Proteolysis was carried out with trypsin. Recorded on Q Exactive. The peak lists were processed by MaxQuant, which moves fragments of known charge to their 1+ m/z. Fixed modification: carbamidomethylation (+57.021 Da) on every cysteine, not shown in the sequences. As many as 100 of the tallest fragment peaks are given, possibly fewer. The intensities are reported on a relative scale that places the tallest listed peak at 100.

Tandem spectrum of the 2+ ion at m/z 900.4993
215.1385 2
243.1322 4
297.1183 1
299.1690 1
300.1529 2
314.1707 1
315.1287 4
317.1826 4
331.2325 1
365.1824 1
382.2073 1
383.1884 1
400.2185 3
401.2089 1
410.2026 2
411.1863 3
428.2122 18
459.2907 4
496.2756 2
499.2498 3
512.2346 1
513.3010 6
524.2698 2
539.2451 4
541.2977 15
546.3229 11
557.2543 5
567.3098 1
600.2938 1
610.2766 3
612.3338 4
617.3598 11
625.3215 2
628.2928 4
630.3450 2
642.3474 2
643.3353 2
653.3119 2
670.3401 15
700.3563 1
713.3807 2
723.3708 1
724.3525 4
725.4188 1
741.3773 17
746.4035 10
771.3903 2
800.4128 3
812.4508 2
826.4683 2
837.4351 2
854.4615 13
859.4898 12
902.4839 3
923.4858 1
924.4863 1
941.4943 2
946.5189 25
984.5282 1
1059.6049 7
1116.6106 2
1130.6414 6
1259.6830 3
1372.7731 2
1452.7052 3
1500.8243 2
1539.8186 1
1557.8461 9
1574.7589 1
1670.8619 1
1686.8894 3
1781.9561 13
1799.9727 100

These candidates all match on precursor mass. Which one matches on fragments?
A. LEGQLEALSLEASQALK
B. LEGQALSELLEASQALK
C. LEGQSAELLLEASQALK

LEGQLEALSLEASQALK, option A.

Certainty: near certain, 99%
Marked peaks:
a2 215.14
b2 243.13
int. EGQ-H2O 297.12
int. GQL 299.17
b3 300.15
int. LEA 314.17
int. EGQ 315.13
y3 331.23
a4 400.22
b4-H2O 410.20
b4-NH3 411.19
b4 428.21
y4 459.29
a5 513.30
b5-NH3 524.27
b5 541.30
y5 546.32
y6 617.36
y12 2+ 630.35
a6 642.35
b6-NH3 653.31
b6 670.34
a7 713.38
b7-H2O 723.37
b7-NH3 724.35
b7 741.38
y7 746.40
a8 826.47
b8-NH3 837.44
b8 854.46
y8 859.49
b9-H2O 923.49
b9-H2O 13C 924.49
b9 941.49
y9 946.52
y10 1059.60
y11 1130.64
y12 1259.68
y13 1372.77
y14 1500.82
y15 1557.85
y16 1686.89
precursor 1799.97